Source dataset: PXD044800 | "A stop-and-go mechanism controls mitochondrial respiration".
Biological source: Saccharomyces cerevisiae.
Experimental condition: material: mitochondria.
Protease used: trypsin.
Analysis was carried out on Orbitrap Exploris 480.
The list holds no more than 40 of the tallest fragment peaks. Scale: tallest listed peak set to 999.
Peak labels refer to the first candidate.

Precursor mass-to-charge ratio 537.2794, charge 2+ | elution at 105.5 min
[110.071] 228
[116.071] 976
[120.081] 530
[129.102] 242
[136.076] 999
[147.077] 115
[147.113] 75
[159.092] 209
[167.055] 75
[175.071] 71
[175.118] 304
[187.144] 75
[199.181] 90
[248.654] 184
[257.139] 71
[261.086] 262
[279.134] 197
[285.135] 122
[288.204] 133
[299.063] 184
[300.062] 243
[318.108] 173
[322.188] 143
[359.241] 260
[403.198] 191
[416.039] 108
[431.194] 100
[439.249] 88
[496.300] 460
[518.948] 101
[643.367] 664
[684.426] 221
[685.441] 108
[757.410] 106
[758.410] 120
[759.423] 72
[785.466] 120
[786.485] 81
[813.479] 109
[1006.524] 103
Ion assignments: Imm-H at 110.071, Imm-F at 120.081, Imm-Y at 136.076, y1 at 175.118, y4 2+ at 248.654, internal FH-CO at 257.139, b2 at 261.086, internal FH at 285.135, y2 at 288.204, b3 at 318.108, y5 2+ at 322.188, y3 at 359.241, a4 at 403.198, b4 at 431.194, y4 at 496.300, y5 at 643.367, y7 at 813.479
Rank 1: YN[Ammonia-loss]GIFHAIR 70%
Observed mass: 1072.544 Da